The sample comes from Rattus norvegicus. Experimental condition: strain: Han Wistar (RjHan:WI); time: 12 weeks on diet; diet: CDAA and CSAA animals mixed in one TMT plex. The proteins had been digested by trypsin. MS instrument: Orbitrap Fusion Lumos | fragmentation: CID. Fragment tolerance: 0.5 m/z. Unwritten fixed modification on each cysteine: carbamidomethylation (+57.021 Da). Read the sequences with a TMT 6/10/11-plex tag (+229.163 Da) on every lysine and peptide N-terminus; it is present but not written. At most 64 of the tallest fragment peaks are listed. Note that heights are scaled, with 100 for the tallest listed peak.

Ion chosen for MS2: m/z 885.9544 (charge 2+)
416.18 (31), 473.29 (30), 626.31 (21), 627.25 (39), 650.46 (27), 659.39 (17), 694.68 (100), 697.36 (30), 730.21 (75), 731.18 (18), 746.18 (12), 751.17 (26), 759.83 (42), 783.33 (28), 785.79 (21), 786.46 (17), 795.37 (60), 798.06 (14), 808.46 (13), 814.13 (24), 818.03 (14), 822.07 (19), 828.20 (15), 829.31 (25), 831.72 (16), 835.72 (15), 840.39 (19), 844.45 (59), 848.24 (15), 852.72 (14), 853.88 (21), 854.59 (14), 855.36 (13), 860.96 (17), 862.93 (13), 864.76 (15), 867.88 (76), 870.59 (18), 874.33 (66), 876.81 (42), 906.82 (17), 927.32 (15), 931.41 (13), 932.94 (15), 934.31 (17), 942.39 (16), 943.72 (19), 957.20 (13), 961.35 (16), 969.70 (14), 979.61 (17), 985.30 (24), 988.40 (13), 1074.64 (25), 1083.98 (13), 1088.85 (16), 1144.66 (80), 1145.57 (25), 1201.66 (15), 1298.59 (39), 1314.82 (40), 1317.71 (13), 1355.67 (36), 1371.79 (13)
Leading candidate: WPLAFGSGVGLGM[+15.9949]AY - 99%
Mods: oxidation on M13 | Formula: C81[13C]4H124N17[15N]O21S | Theoretical neutral mass: 1769.9014 Da | Share of listed intensity explained: 29% | Cleavages seen: 9 of 14 | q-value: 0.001 | Neutral mass: 1769.894 Da | Peptide ends: one end was not made by the enzyme | Residues whose order the peaks leave open: P2-L3, G6-S7, G8-V9, M13-Y15
Peaks accounted for: y6 (627.25), y8 +GV (783.33), y10 +GS (927.32), y12 +AF (1145.57), y14 +PL (1355.67), b1 +W (416.18), b3 +PL (626.31), b4 +A (697.36), b5 +F (844.45), b7 +GS (988.40), b9 +GV (1144.66), b10 +G (1201.66), b11 +L (1314.82), b12 +G (1371.79), parent-H2O 2+ (876.81)